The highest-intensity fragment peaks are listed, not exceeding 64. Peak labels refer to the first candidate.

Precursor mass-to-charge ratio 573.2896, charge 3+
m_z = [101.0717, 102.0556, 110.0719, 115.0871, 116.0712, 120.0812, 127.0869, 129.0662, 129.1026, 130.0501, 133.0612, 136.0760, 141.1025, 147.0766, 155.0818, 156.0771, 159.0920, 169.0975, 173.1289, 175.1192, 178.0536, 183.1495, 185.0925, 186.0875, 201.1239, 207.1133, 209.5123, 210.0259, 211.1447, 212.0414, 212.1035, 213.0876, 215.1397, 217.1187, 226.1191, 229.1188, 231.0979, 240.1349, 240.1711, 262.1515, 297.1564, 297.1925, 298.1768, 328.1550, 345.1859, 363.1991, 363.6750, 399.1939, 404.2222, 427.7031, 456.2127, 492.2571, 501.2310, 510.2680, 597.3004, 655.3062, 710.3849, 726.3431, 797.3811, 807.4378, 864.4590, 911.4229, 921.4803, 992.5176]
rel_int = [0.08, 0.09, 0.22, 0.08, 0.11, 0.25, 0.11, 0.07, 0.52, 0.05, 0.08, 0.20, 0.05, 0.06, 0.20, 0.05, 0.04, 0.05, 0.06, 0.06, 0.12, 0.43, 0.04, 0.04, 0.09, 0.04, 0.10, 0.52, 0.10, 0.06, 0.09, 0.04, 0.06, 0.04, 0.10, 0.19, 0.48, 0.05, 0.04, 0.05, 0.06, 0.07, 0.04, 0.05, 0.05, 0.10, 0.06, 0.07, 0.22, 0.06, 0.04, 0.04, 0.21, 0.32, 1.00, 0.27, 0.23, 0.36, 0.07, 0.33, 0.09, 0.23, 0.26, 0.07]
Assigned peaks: y2 +RS 262.15, y3 +T 363.20, y4 +F 510.27, y5 +S 597.30, y6 +I 710.38, y7 +P 807.44, y7++ 404.22, y8 +G 864.46, y9 +G 921.48, y10 +A 992.52, b5 501.23, b7 +PG 655.31, b7++ 328.16, b8 +A 726.34, b8++ 363.68, b9 +A 797.38, b9++ 399.19, b10++ +G 427.70, b11 +G 911.42, b11++ 456.21, y3-H2O 345.19, y4-H2O 492.26, b2-H2O 240.13, b3-H2O 297.16, b4-NH3++ 185.09, int(GA-CO) 101.07, int(PG-CO) 127.09, int(GA) 129.07, int(PG) 155.08, int(IS-CO) 173.13, int(PI-CO) 183.15, int(AGG) 186.09, int(IS) 201.12, int(PI) 211.14, int(GGP) 212.10, int(DP) 213.09, int(PGA) 226.12, int(PIS) 298.18, immonium E 102.06, immonium F 120.08
Top candidate: KEGADPGAAGGPISFTRS
Assignment confidence: 99%
Modifications: none
Theoretical neutral mass: 1716.8431 Da
Explained intensity: 65%
Bonds covered: 11 of 17
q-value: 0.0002
Residues whose order the peaks leave open: K1-D5, P6-G7, R17-S18

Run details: In terms of species, the sample is from Macrostomum lignano. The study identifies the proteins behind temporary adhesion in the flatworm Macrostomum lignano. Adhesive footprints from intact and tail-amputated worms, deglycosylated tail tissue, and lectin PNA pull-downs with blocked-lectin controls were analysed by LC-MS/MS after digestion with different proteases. The protease used was Lys-N. Mass spectrometer Q Exactive, fragmentation HCD.